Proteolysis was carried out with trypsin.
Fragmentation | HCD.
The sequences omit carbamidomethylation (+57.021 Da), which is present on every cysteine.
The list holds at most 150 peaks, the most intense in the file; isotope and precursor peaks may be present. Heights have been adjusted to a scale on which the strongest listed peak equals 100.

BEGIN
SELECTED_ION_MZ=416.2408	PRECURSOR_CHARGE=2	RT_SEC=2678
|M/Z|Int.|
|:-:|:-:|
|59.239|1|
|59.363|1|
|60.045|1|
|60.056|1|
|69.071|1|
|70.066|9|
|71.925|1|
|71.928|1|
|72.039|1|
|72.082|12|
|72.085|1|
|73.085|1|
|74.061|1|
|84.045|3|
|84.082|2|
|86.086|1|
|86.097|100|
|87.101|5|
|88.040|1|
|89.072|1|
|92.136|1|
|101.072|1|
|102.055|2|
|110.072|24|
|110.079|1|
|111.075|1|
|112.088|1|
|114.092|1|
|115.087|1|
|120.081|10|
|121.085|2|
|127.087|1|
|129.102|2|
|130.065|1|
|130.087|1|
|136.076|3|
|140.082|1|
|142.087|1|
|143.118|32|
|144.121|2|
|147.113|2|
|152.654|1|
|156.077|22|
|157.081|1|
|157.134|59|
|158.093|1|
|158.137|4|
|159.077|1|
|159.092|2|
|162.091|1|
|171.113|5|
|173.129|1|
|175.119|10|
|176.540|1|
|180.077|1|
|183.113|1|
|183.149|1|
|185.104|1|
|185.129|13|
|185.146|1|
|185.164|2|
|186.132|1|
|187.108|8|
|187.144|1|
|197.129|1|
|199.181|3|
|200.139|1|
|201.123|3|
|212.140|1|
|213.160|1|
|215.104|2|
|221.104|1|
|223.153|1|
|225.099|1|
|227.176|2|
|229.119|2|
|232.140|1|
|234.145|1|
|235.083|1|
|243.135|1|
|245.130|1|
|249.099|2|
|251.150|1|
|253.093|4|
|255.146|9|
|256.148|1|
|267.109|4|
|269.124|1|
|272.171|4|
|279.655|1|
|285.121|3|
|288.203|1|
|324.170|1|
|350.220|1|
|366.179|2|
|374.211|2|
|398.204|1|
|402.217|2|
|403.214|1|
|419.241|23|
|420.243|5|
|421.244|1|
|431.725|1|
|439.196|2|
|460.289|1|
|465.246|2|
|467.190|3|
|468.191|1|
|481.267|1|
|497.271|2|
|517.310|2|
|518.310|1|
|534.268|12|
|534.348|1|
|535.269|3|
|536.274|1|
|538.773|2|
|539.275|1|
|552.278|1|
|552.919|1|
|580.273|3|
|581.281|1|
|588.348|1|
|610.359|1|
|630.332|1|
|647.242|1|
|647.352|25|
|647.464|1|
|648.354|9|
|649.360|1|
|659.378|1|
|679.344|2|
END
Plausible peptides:
  AILDFPR (0.95)
Chemical formula: C39H62N10O10
Theoretical neutral mass: 830.4650 Da
Intensity explained: 60%
Measured neutral mass: 830.467 Da
Order taken from the database: A1-I2
Fragment assignments: {"86.097": "immonium L/I", "157.134": "a2", "647.352": "y5", "419.241": "y3", "185.129": "b2", "534.268": "y4", "175.119": "y1", "120.081": "immonium F", "255.146": "y2-NH3", "70.066": "immonium P", "648.354": "y5 M+1", "87.101": "immonium L/I M+1", "420.243": "y3 M+1", "272.171": "y2", "158.137": "a2 M+1", "535.269": "y4 M+1", "201.123": "internal LD-CO", "199.181": "internal IL-CO", "229.119": "internal LD", "121.085": "immonium F M+1", "402.217": "y3-NH3", "227.176": "internal IL", "112.088": "immonium R-NH3", "649.360": "y5 M+2", "158.093": "y1-NH3", "186.132": "b2 M+1", "88.040": "immonium D", "256.148": "y2-NH3 M+1", "421.244": "y3 M+2", "536.274": "y4 M+2", "245.130": "internal FP"}